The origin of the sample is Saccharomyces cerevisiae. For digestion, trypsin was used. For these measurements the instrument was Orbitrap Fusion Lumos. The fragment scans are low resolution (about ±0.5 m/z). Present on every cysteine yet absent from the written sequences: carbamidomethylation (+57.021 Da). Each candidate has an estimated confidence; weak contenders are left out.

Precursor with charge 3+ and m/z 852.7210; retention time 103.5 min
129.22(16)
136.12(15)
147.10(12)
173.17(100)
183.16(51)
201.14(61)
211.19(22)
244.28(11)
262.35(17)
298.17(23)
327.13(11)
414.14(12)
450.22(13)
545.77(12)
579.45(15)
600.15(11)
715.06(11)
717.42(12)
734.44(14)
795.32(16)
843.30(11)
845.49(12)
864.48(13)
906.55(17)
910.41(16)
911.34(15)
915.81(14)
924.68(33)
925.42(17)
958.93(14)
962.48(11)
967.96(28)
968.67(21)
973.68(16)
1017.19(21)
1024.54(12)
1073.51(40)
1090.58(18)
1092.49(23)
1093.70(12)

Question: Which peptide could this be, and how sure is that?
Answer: SILPISPNDADDKS[+79.9663]IDSEESTDK
Reliability: fairly high
Alternative assignments: SILPIS[+79.9663]PNDADDKSIDSEESTDK (very low)

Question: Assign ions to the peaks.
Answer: y1 147.10, y2 262.35, y4 450.22, y5 579.45, y7 795.32, y8 910.41, y12++ 717.42, y17++ 973.68, y18++ 1017.19, y19++ 1073.51, b2 201.14, y1-H2O 129.22, y10-H3PO4 1092.49, y18-H3PO4++ 967.96, y19-H3PO4++ 1024.54, b2-H2O 183.16, a2 173.17

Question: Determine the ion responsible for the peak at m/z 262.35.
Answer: Ion y2 is the peak at m/z 262.35: the last 2 residues (DK), charge 1+.

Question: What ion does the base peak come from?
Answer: m/z 173.17 is identified as a2, representing the first 2 residues (SI), charge 1+, minus CO.